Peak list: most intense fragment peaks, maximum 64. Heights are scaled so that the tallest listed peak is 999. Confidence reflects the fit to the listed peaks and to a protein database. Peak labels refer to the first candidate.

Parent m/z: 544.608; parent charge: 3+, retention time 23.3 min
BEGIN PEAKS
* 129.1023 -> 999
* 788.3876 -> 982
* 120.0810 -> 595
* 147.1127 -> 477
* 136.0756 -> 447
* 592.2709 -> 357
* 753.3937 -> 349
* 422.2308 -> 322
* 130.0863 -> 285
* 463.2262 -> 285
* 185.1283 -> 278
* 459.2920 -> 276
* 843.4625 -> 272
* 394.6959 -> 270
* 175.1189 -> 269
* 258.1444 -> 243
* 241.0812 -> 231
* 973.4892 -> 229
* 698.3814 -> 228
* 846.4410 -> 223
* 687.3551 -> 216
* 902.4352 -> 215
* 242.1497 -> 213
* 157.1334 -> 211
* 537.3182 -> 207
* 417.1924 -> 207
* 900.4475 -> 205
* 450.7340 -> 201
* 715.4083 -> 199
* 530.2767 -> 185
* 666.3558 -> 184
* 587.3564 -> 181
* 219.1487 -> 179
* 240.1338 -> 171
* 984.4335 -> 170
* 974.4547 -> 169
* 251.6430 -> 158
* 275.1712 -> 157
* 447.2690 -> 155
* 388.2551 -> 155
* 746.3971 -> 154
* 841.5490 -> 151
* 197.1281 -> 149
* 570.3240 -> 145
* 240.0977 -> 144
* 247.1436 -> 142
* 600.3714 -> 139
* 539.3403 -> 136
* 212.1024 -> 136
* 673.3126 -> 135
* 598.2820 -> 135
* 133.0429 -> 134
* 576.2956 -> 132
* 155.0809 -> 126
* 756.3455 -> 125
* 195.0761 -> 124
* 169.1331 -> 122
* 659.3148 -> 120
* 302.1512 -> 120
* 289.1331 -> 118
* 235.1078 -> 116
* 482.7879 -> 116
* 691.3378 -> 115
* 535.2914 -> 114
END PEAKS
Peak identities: y1-H2O (129.10), y1 (147.11), y1-NH3 (130.09), y4 (459.29), y2-NH3 (258.14), y8 (973.49), y6-NH3 (698.38), b3 (417.19), y6 (715.41), b4 (530.28), y5 (587.36), y2 (275.17), y3 (388.26), y5-NH3 (570.32), a1 (133.04), b5 (659.31), b2 (289.13)
Candidate peptides:
1) C[Carbamidomethyl]KQLEEEQQALQK (99%)
Modifications: carbamidomethylation on C1; Protein: Tropomyosin beta chain (Tpm2, P58774); Protein positions: 36-48; Species: Mus musculus; Order not shown by the fragments: C1-K2

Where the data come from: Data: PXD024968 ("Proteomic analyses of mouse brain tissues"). Sample organism: Mus musculus. Cleavage enzyme: trypsin. Spectra were recorded on Q Exactive HF using HCD fragmentation.